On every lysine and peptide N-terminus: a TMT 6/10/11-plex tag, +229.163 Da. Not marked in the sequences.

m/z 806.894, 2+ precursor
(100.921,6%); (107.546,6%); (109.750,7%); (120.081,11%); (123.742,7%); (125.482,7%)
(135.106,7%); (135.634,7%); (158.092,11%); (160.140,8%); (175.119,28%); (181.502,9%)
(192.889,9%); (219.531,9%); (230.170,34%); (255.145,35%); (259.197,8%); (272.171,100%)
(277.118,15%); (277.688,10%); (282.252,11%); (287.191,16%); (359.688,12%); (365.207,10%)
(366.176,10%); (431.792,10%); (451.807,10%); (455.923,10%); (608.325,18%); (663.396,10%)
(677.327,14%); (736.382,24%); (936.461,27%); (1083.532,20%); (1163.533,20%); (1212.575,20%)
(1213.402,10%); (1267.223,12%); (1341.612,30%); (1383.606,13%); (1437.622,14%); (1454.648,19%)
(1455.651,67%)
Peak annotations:
175.119,y1
272.171,y2
677.327,y5
1163.533,y10
287.191,b1
608.325,b4
736.382,b5
936.461,b7
1083.532,b8
1212.575,b9
1341.612,b10
158.092,y1-NH3
255.145,y2-NH3
259.197,a1
277.118,int. EF
120.081,immonium F
230.170,tag ion
Proposed peptide: GYGTQAEFEEPR - secure, 99%
Calculated mass: 1611.7732 Da; Matched intensity: 58%; Bonds covered: 9 of 11; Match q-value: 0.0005; Observed mass: 1611.773 Da; Residues the ladder does not order: G3-T4, A6-E7

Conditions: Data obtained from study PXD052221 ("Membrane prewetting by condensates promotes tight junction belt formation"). Biological source: Canis lupus familiaris. Recorded for this sample: strain: MDCK-II. Protease used: trypsin. Spectra were acquired on Orbitrap Fusion Lumos.